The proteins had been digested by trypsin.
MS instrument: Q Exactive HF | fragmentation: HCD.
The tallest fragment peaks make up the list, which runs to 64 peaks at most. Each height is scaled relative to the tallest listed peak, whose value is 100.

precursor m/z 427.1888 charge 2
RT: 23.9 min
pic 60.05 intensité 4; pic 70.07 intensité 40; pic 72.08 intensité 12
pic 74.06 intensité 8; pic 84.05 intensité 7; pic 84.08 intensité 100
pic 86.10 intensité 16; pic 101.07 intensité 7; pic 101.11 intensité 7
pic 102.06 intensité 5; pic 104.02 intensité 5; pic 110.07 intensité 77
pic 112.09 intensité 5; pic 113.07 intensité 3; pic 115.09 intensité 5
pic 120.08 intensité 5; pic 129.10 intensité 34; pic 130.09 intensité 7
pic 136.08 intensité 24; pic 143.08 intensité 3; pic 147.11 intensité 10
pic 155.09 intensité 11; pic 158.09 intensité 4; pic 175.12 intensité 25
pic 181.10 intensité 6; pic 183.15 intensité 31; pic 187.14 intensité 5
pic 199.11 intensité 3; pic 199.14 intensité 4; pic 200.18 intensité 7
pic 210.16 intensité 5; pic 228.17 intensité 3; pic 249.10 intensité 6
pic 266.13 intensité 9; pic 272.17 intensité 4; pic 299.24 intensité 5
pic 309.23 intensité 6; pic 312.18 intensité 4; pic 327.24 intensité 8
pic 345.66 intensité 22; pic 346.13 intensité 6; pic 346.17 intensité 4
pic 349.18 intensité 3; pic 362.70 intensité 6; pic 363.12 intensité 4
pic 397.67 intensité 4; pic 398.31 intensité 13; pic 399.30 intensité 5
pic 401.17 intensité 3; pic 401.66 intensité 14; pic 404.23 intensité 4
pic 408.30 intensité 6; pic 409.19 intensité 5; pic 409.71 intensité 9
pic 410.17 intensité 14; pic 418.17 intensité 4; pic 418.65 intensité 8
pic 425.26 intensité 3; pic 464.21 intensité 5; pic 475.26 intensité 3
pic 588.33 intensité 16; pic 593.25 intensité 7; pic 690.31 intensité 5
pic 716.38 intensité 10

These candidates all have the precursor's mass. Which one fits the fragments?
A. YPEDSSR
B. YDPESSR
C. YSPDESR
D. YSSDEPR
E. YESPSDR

Option A: YPEDSSR. The matched b and y ions number 6 for A, 4 for B, 3 for C, 4 for D and 3 for E.

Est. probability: 98%
Peak labels:
m/z 175.12: y1
m/z 349.18: y3
m/z 464.21: y4
m/z 593.25: y5
m/z 690.31: y6
m/z 345.66: y6^2
m/z 158.09: y1-NH3
m/z 60.05: Imm-S
m/z 70.07: Imm-P
m/z 84.05: Imm-E-H2O
m/z 102.06: Imm-E
m/z 112.09: Imm-R-NH3
m/z 136.08: Imm-Y